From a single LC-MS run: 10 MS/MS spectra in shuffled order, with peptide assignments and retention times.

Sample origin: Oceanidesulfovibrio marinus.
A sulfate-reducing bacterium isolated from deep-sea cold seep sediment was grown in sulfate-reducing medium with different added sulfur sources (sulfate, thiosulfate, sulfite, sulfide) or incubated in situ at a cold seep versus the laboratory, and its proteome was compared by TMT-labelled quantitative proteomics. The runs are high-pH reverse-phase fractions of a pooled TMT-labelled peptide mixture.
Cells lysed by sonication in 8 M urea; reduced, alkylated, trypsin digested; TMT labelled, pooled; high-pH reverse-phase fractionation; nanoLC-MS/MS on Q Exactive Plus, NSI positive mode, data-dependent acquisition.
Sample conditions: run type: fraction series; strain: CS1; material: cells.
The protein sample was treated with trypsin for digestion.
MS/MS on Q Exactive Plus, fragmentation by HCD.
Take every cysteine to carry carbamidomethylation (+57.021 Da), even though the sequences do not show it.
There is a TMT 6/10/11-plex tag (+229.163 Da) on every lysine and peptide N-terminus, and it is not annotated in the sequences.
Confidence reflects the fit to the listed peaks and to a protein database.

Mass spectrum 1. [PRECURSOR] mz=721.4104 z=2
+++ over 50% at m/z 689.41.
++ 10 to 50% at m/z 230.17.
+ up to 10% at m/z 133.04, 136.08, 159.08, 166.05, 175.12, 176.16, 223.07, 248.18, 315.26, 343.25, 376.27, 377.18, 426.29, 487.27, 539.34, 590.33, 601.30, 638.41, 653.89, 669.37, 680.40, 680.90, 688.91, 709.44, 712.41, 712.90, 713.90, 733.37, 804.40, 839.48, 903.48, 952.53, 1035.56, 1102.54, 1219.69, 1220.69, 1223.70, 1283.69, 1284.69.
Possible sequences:
1) IM[Oxidation]NEAVYK: 0.99
Interpreted peaks: prec-CH4SO++ (689.41), whole tag (230.17), a1 (315.26), b1 (343.25), y1 (376.27), y2 (539.34), y4 (709.44), y7-CH4SO (1035.56), prec-NH3++ (712.90), b6-CH4SO (839.48), prec-H2O++ (712.41), y3 (638.41), b4-CH4SO (669.37), y6 (952.53), b6 (903.48), b4 (733.37), b2-CH4SO (426.29), immonium Y (136.08)
RT (min): 26.1

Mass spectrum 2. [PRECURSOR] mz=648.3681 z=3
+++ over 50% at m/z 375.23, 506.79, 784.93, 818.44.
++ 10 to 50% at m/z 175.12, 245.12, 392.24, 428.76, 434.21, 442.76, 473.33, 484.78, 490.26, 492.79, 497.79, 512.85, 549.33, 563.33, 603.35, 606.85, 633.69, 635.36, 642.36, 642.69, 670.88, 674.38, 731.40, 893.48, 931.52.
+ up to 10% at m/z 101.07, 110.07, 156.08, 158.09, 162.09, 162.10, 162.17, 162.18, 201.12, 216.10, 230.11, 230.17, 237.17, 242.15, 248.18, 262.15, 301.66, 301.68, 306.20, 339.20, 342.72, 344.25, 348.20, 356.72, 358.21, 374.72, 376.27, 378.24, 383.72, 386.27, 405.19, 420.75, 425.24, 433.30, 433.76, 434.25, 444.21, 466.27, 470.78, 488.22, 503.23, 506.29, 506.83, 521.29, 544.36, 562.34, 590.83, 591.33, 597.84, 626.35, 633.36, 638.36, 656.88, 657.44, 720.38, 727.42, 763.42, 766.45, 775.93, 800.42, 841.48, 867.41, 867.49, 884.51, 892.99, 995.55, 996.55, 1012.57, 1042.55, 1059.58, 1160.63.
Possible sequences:
1) RPQTATQLSGALDISR: 0.99
Interpreted peaks: y3 (375.23), b7++ (506.79), b13++ (784.93), y8 (818.44), b8++ (563.33), prec-NH3+++ (642.69), y1 (175.12), y7 (731.40), y9 (931.52), b9++ (606.85), prec-H2O+++ (642.36), b11++ (670.88), b10++ (635.36), y4 (490.26), b5++ (392.24), y5 (603.35), b6++ (442.76), y2-NH3 (245.12), b7-H2O++ (497.79), y6 (674.38), whole tag (230.17), b7 (1012.57), y2 (262.15), b1 (386.27), b12++ (727.42), y1-NH3 (158.09), b6-NH3++ (434.25), internal QT (230.11), y10 (1059.58), immonium Q (101.07), b6 (884.51), b4-NH3++ (348.20), b6-H2O++ (433.76), b9-H2O++ (597.84), b5-NH3 (766.45), b4++ (356.72), b5-NH3++ (383.72), y11 (1160.63), b14++ (841.48), internal SGA (216.10), internal LS (201.12), y9++ (466.27), y10-H2O++ (521.29), b10-H2O++ (626.35), y10-NH3 (1042.55), y3-NH3 (358.21), b3++ (306.20), y8-H2O (800.42), b7-NH3 13C (996.55), b6-NH3 (867.49), b13-H2O++ (775.93), b7-NH3 (995.55), internal QL (242.15)
RT (min): 27.8

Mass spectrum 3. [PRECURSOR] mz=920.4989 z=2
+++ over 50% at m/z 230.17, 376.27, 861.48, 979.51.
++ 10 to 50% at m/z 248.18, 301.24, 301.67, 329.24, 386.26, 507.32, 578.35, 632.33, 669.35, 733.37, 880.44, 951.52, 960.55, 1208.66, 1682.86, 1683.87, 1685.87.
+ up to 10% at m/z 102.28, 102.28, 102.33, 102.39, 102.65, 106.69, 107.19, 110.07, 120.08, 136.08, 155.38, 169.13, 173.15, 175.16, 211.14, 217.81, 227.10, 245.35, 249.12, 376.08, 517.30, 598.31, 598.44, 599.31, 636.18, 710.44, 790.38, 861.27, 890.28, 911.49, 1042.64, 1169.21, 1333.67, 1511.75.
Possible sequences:
1) VGMDTFVPWAMK: 0.99
Interpreted peaks: y5 (861.48), whole tag (230.17), b7 (979.51), y1 (376.27), b4 (632.33), b6 (880.44), y2 (507.32), b1 (329.24), y3 (578.35), y8 (1208.66), a1 (301.24), b5 (733.37), y6 (960.55), b2 (386.26), a7 (951.52), prec-H2O++ (911.49), immonium F (120.08), b10 (1333.67), y11 (1511.75), b3 (517.30), internal TF (249.12)
RT (min): 58.0

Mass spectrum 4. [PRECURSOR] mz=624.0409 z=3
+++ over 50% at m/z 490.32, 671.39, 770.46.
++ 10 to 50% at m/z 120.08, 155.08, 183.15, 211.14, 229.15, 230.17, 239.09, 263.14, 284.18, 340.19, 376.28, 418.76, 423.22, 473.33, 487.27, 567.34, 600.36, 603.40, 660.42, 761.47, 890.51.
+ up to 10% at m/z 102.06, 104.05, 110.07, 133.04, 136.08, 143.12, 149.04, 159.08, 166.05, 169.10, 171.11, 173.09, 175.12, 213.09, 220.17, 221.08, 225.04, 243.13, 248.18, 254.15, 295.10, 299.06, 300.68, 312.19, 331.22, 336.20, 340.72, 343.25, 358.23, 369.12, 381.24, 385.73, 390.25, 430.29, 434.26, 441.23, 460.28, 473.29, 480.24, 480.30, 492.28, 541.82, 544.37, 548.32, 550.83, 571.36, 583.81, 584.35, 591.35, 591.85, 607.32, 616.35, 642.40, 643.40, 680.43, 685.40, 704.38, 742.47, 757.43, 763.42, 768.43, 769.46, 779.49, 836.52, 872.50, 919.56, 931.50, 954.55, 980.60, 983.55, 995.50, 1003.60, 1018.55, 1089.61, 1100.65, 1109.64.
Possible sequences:
1) QELAVPLETGLNK: 0.99
Interpreted peaks: b5 (770.46), b4 (671.39), y2 (490.32), y1 (376.28), internal PL (211.14), internal PLE (340.19), y4 (660.42), internal PL-CO (183.15), whole tag (230.17), y5 (761.47), y3 (603.40), b3 (600.36), y6 (890.51), b2 (487.27), y9-NH3++ (591.85), y8-H2O++ (541.82), a5 (742.47), y2-NH3 (473.29), y8++ (550.83), y6-H2O (872.50), internal PLET (441.23), b7 (980.60), immonium E (102.06), y4-NH3 (643.40), y8 (1100.65), y5++ (381.24), internal AV-CO (143.12), internal AV (171.11), internal TG (159.08), b1 (358.23), b8 (1109.64), y7 (1003.60), internal EL (243.13)
RT (min): 44.2

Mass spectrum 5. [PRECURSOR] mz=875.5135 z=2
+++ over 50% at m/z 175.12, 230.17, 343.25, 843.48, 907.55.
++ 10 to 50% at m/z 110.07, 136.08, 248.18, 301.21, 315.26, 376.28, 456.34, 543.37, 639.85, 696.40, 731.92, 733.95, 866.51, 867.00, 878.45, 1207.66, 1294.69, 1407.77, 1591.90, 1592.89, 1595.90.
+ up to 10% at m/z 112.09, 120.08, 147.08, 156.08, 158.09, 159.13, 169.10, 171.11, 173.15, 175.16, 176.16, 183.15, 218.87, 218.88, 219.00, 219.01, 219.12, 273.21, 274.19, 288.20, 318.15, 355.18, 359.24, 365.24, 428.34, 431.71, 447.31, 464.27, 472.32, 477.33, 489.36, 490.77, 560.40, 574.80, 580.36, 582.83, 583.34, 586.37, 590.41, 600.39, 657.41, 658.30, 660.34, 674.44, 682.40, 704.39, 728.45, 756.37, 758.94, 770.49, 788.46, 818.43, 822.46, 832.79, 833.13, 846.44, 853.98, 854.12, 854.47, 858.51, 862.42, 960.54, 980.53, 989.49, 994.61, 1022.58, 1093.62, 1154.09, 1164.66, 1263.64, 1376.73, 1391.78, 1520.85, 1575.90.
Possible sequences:
1) LLSGQDHLANLALR: 0.99
Interpreted peaks: whole tag (230.17), b1 (343.25), y8 (907.55), y1 (175.12), b6 (843.48), prec-NH3++ (867.00), b2 (456.34), a1 (315.26), y13 (1407.77), prec-H2O++ (866.51), y12 (1294.69), b11++ (696.40), b10++ (639.85), b3 (543.37), b12++ (731.92), immonium H (110.07), y11 (1207.66), y6 (657.41), y9 (1022.58), b7 (980.53), b5 (728.45), y3 (359.24), y7 (770.49), b13 (1575.90), b8 (1093.62), b13++ (788.46), b4 (600.39), a2 (428.34), y4 (472.32), b7++ (490.77), y5 (586.37), y13++ (704.39), y2 (288.20), b9 (1164.66), immonium R-NH3 (112.09), y1-NH3 (158.09), b11 (1391.78), b9++ 13C (583.34), b9++ (582.83)
Looks chimeric with: AYGLEDSINAIK (2+, m/z 876.50): y1 (376.28), b2 (464.27), y2 (489.36), y3 (560.40), y4 (674.44), b6 (878.45), b10 (1263.64), b11 (1376.73)
RT (min): 39.7

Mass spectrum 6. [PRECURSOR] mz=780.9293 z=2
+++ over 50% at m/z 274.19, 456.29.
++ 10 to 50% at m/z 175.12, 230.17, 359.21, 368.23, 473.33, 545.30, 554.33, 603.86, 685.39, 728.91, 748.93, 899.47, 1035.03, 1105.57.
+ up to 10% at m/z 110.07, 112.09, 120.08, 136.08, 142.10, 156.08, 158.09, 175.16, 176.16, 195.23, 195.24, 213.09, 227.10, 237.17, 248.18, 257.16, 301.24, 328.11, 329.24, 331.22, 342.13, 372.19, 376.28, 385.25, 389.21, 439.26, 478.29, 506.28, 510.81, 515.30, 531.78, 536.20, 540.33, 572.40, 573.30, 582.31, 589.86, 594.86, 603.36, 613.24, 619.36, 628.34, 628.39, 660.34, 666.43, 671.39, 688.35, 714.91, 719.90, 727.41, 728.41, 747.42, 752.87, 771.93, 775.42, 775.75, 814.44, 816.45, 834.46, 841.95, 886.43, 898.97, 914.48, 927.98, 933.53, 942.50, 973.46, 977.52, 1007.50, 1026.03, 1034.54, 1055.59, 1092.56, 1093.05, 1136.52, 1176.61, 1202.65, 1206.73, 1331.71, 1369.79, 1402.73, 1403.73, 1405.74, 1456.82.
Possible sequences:
1) EFLQSVGDAPLR: 0.90
Interpreted peaks: y4 (456.29), y1 (175.12), b8 (1105.57), whole tag (230.17), b1 (359.21), y3-NH3 (368.23), b2 (506.28), b3 (619.36), b4 (747.42), y11 (1202.65), y3 (385.25), y10 (1055.59), b9 (1176.61), prec-H2O++ (771.93), a1 (331.22), y8 (814.44), y9 (942.50), y1-NH3 (158.09), b5 (834.46), b6 (933.53), y4-NH3 (439.26), a2 (478.29), immonium F (120.08), immonium R-NH3 (112.09), y6 (628.34), internal FLQ (389.21), b5-H2O (816.45), internal QSVG (372.19), y7 (727.41)
RT (min): 39.9

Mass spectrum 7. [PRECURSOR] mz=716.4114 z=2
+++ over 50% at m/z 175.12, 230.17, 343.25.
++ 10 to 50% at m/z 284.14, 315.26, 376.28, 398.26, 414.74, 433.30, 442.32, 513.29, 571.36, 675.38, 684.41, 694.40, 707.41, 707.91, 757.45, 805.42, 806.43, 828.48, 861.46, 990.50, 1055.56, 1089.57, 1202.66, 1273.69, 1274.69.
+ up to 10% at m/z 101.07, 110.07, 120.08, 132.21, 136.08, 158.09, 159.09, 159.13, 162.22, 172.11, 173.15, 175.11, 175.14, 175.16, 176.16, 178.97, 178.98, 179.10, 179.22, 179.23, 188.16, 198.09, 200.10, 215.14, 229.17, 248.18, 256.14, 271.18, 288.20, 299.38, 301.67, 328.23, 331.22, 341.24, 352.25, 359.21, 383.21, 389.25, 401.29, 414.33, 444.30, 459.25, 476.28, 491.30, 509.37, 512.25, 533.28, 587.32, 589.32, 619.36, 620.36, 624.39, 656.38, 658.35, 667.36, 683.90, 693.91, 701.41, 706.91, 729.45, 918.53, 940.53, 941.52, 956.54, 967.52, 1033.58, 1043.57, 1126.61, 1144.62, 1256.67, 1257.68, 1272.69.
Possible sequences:
1) LVEWAQSTIR: 0.99
Interpreted peaks: whole tag (230.17), y1 (175.12), b1 (343.25), y9 (1089.57), b3 (571.36), a1 (315.26), b2 (442.32), y7 (861.46), y8 (990.50), b5 (828.48), b4 (757.45), y6 (675.38), y2-NH3 (271.18), b6 (956.54), y4 (476.28), a2 (414.33), y1-NH3 (158.09), b8-H2O (1126.61), b8 (1144.62), y4-NH3 (459.25), b7 (1043.57), y2 (288.20), immonium Q (101.07), y6-NH3 (658.35), a4 (729.45), immonium W (159.09), y5-NH3 (587.32), y3 (389.25)
RT (min): 43.6

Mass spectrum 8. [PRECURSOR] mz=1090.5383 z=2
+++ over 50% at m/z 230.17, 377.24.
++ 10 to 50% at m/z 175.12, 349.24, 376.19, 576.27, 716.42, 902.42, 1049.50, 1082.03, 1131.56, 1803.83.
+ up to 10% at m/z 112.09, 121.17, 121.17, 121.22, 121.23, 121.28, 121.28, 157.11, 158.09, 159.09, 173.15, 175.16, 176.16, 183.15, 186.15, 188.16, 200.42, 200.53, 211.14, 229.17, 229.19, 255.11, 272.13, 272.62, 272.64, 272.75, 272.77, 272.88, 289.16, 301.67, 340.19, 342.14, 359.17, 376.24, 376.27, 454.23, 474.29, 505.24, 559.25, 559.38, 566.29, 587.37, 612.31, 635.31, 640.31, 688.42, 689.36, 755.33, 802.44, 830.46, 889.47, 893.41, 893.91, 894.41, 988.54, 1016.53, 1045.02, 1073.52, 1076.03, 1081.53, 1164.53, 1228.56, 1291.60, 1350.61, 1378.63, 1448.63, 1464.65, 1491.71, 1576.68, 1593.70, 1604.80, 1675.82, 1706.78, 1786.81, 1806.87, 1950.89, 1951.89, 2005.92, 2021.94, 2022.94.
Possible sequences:
1) FPLENWDCSLIAESNR: 0.99
Interpreted peaks: b1 (377.24), whole tag (230.17), a1 (349.24), y15 (1803.83), y9 (1049.50), y3 (376.19), prec-NH3++ (1082.03), y5 (576.27), b7 (1131.56), b4 (716.42), y1 (175.12), y15++ (902.42), y12 (1464.65), b5 (830.46), b3 (587.37), y10 (1164.53), y6 (689.36), prec-H2O++ (1081.53), y4 (505.24), y11 (1350.61), internal PL-CO (183.15), internal PL (211.14), b11 (1604.80), y13 (1593.70), y3-NH3 (359.17), b2 (474.29), y8 (889.47), internal PLE (340.19), b10 (1491.71), y7 (802.44), y2-NH3 (272.13), b6 (1016.53), y2 (289.16), y5-NH3 (559.25), internal PLENWD (755.33), immonium R-NH3 (112.09), b9 (1378.63), y1-NH3 (158.09), a3 (559.38), y15-NH3 (1786.81), y15-NH3++ 13C (894.41), internal PLEN (454.23), b12 (1675.82), a4 (688.42), a6 (988.54), immonium W (159.09), y15-NH3++ (893.91), y14 (1706.78), internal PLENW (640.31), b8 (1291.60), y1-H2O (157.11), y15-H2O++ (893.41)
RT (min): 52.5

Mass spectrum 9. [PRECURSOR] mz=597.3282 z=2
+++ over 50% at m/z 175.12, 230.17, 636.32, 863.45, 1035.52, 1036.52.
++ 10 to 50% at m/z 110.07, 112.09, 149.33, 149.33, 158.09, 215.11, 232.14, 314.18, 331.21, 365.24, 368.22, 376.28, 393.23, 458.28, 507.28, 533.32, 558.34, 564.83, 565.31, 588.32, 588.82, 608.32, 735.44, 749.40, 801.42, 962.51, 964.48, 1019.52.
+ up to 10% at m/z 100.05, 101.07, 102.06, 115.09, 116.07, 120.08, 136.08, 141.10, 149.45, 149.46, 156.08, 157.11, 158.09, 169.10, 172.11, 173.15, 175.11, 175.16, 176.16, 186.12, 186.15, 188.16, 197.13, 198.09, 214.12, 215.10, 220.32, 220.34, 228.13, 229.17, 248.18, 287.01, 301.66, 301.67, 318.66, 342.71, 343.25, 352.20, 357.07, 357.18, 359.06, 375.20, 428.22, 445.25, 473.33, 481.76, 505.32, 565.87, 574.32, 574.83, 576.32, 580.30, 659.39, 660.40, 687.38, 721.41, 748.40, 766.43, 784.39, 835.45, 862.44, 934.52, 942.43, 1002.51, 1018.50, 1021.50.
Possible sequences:
1) YNELNVGR: 0.99
Interpreted peaks: whole tag (230.17), y1 (175.12), b3 (636.32), b5 (863.45), y5 (558.34), y1-NH3 (158.09), y2-NH3 (215.11), b4 (749.40), b1 (393.23), y7 (801.42), prec-NH3++ (588.82), b6 (962.51), b7 (1019.52), immonium R-NH3 (112.09), b2 (507.28), a1 (365.24), prec-H2O++ (588.32), y3-NH3 (314.18), a3 (608.32), y2 (232.14), y3 (331.21), y6 (687.38), y4-NH3 (428.22), y1-H2O (157.11), immonium Y (136.08), y4 (445.25), internal NV (214.12), internal NV-CO (186.12), internal LN (228.13), a5 (835.45), a6 (934.52), b7-NH3 (1002.51), y7-NH3 (784.39), a4 (721.41), internal NEL (357.18), immonium E (102.06)
RT (min): 21.7

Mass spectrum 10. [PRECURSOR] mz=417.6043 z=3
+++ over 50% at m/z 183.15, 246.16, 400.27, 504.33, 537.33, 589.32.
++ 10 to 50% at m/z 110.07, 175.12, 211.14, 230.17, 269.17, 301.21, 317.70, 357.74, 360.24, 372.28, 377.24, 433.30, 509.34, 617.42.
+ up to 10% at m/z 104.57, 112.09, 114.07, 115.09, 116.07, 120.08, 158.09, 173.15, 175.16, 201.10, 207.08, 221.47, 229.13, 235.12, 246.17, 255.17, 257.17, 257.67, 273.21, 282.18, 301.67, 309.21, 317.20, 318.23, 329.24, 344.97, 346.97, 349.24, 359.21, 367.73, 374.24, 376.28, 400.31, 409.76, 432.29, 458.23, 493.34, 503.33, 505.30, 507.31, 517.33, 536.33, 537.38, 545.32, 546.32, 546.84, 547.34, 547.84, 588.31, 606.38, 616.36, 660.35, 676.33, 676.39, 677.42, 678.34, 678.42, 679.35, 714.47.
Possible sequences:
1) AVHPLAGK: 0.99
Interpreted peaks: y3 (504.33), b3 (537.33), b2 (400.27), internal PL-CO (183.15), y2 (433.30), immonium H (110.07), b3++ (269.17), y4 (617.42), whole tag (230.17), internal PL (211.14), a3 (509.34), y5++ (357.74), b1 (301.21), b4++ (317.70), a2 (372.28), y5 (714.47), y1 (376.28), b5++ (374.24), internal PLA (282.18), a1 (273.21), b6++ (409.76), internal HP (235.12), y4++ (309.21)
RT (min): 19.0